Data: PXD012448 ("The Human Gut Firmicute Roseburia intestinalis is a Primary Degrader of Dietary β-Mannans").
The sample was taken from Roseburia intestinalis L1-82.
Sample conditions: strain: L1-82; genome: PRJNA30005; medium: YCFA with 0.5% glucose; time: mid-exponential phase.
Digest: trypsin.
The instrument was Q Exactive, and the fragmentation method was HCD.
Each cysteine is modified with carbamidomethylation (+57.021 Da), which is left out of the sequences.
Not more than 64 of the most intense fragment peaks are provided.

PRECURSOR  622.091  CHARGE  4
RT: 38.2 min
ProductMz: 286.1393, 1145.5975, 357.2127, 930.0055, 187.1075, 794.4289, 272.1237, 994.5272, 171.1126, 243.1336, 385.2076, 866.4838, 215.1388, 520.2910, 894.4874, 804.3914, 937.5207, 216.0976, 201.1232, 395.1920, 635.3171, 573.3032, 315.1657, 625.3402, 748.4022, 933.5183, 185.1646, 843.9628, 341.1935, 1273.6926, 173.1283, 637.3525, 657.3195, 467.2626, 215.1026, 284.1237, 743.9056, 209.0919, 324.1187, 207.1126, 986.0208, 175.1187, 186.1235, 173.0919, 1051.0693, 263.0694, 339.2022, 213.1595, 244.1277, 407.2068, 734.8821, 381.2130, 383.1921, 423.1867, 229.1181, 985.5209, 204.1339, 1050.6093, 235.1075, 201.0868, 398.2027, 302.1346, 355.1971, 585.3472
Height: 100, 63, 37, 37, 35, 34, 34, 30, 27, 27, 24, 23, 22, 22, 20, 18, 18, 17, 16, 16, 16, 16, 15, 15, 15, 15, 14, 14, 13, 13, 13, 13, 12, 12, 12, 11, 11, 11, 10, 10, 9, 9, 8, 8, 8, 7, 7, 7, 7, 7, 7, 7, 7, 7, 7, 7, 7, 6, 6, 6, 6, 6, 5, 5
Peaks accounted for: y1 +R at 175.1187, y3 +TM at 407.2068, y4 +I at 520.2910, y5 +D at 635.3171, y6 +L at 748.4022, y8 +GK at 933.5183, y8 2+ at 467.2626, y10 +PD at 1145.5975, y10 2+ at 573.3032, y11 +K at 1273.6926, y11 2+ at 637.3525, y13 2+ +NV at 743.9056, y14 2+ +T at 794.4289, y15 2+ +V at 843.9628, y16 2+ +T at 894.4874, y17 2+ +A at 930.0055, y18 2+ +E at 994.5272, y19 2+ +I at 1051.0693, b2 +IG at 171.1126, b3 +D at 286.1393, b4 +V at 385.2076, y18-H2O 2+ at 985.5209, y18-NH3 2+ at 986.0208, a4 at 357.2127, int AT at 173.0919, int TV-CO at 173.1283, int VI-CO at 185.1646, int GK at 186.1235, int DV-CO at 187.1075, int EA at 201.0868, int TV at 201.1232, int VI at 213.1595, int DV at 215.1026, int IT at 215.1388, int TN at 216.0976, int LD at 229.1181, int IE at 243.1336, int GDV at 272.1237, int EAT-H2O at 284.1237, int EAT at 302.1346, int VTN at 315.1657, int KPDG at 398.2027
Possible peptides: {"IGDVIEATVTNVKPDGKLDITMR": "99%"}
Modified residues: none
Elemental formula: C107H185N29O36S
Share of listed intensity explained: 78%
Cleavages seen: 17 of 22
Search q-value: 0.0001
Source protein: Conserved virulence factor B (cvfB, C7G5B4)
Location: 185-207
Protein's organism: Roseburia intestinalis
Neutral mass: 2484.335 Da
Residues whose order the peaks leave open: I1-G2, N11-V12, P14-D15, G16-K17, T21-M22
Likely interfering peptide: VADLGVDM(+15.99)LAAGIGNIHGK [z=3] - y2 at 204.1339, y3 at 341.1935, y6 at 625.3402, y9 at 866.4838, y10 at 937.5207, y11 at 1050.6093